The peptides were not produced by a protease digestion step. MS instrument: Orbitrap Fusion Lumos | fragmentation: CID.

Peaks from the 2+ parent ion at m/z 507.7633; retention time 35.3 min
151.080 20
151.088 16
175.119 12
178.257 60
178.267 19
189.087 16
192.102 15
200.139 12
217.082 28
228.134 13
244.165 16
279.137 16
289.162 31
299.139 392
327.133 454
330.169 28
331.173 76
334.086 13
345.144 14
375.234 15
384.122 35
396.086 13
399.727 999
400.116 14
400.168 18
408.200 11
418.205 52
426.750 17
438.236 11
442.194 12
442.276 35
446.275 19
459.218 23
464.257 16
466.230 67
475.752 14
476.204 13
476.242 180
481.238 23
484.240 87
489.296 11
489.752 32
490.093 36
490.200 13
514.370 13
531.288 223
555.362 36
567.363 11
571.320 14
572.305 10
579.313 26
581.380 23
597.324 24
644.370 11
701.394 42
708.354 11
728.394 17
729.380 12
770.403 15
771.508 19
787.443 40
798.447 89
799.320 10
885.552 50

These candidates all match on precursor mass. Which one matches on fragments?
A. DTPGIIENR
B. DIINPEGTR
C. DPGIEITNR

A. The b and y ions that match come to 11 for A, 1 for B and 2 for C.

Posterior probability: 0.99
Peak assignments: 175.12: y1; 289.16: y2; 418.21: y3; 531.29: y4; 644.37: y5; 701.39: y6; 798.45: y7; 399.73: y7++; 217.08: b2; 484.24: b5; 597.32: b6; 466.23: b5-H2O; 579.31: b6-H2O; 708.35: b7-H2O; 189.09: a2